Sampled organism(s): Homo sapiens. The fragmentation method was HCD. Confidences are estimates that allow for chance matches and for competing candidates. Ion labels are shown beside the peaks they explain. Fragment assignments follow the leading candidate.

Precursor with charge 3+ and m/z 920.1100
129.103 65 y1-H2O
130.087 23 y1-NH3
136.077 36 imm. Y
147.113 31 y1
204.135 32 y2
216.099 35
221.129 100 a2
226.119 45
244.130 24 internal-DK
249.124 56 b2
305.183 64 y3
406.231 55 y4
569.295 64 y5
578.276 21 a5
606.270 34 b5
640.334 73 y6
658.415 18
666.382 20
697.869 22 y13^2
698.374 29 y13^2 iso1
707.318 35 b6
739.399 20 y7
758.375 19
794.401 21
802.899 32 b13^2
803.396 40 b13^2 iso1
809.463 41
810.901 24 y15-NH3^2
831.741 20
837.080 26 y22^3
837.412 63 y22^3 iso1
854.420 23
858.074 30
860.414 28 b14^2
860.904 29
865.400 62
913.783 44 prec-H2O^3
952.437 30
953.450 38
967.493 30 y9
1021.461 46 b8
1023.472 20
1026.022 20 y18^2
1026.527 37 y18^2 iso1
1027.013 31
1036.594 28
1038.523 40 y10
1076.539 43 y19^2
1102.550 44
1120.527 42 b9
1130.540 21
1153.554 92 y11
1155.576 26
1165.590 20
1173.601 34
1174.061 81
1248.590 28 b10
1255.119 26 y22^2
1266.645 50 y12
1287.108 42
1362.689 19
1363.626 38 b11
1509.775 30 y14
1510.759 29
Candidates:
  TFYGHTWQVQDKIDANNVAYTTGK isolated at M+1 (0.90)
Modified residues: none
Theoretical neutral mass: 2756.3194 Da
Share of listed intensity explained: 65%
Bonds covered: 18 of 23
Protein: Gamma-butyrobetaine dioxygenase (BBOX1, O75936)
Residues: 175-198
Protein's organism: Homo sapiens
Precursor neutral mass: 2757.308 Da (M+1 peak)
Order not shown by the fragments: T1-F2, Y3-H5, W7-Q8